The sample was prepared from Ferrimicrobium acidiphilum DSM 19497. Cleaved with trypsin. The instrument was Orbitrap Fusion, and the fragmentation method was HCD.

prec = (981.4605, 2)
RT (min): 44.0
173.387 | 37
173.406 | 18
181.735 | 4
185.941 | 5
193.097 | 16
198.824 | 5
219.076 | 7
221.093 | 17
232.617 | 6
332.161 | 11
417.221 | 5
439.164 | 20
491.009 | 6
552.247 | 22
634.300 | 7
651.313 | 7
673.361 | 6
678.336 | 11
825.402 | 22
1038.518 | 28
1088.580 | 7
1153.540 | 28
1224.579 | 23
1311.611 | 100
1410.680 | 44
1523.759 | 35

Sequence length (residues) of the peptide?
It contains 18 residues.

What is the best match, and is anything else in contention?
- GYW[Dioxidation]LVSADGGVFNFGNAR (90%)

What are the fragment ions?
417.221 is y4 | 678.336 is y6 +NF | 825.402 is y7 +F | 1038.518 is y10 +GGV | 1153.540 is y11 +D | 1224.579 is y12 +A | 1311.611 is y13 +S | 1410.680 is y14 +V | 1523.759 is y15 +L | 221.093 is b2 +GY | 439.164 is b3 +W[Dioxidation] | 552.247 is b4 +L | 651.313 is b5 +V | 193.097 is a2 | 332.161 is int. W[Dioxidation]L